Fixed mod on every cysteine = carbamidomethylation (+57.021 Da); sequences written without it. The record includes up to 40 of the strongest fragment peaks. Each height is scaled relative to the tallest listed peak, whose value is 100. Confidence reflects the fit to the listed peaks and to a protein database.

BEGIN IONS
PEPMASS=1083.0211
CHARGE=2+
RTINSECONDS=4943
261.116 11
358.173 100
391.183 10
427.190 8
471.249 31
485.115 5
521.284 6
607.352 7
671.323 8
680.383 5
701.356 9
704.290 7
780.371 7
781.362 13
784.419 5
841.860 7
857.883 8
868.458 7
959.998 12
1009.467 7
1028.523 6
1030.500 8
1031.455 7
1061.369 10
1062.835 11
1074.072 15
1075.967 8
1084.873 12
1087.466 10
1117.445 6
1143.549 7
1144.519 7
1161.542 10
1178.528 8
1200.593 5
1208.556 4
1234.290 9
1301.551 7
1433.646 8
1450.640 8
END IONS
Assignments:
358.17,y3+
471.25,y4+
261.12,y2+
1433.65,b12-NH3+
1450.64,b12+
1143.55,b9+
521.28,b4-H2O+
1028.52,b8+
Putative peptide: YVIYFNDLDGSYLMIPNQ - 90%
Formula: C101H145N21O30S; Theoretical neutral mass: 2164.0187 Da; Precursor error: +4.1 ppm; Intensity explained: 40%; Cleavages seen: 6 of 17; Stretches of unproven order: Y1-L8, G10-Y12, L13-M14, N17-Q18

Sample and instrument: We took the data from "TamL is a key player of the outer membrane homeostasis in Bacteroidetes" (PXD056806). Sample source (organism): Flavobacterium johnsoniae. Recorded for this sample: medium: CYE medium. Digestion: trypsin. Spectra were acquired on timsTOF Pro.